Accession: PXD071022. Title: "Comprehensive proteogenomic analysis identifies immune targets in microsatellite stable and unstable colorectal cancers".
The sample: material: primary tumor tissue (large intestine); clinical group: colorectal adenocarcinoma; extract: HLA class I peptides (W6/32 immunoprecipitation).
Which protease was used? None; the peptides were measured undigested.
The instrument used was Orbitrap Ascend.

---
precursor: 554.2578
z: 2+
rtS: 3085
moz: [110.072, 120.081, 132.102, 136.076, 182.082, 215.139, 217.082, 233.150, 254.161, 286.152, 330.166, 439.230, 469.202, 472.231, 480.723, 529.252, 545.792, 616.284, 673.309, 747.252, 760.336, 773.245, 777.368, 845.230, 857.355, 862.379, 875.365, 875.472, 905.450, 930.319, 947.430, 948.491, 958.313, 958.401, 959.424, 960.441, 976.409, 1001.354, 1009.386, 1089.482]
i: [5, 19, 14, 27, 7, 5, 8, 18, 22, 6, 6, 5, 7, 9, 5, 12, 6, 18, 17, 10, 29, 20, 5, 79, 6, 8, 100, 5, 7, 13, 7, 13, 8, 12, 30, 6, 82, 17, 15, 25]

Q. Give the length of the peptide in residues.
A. The peptide is 10 residues long.

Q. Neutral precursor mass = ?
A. 1106.501 Da; that is (m/z − 1.00728) times 2.

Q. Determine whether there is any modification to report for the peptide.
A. No, there is none to report.

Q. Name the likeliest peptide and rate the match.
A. REWGSGSDTL (0.99)

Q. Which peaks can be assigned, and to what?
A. 132.102: y1; 233.150: y2; 286.152: b2; 472.231: b3; 529.252: b4; 616.284: b5; 673.309: b6; 760.336: b7; 875.365: b8; 976.409: b9; 215.139: y2-H2O; 330.166: y3-H2O; 857.355: b8-H2O; 958.401: b9-H2O; 217.082: internal DT

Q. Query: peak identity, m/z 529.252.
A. m/z 529.252 is due to b4, that is, the first 4 residues (REWG), charge 1+.

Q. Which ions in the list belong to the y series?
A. y1 and y2.

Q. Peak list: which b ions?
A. b2, b3, b4, b5, b6, b7, b8 and b9.

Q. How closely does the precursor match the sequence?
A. Calculated m/z: 554.2569; error: +1.6 ppm.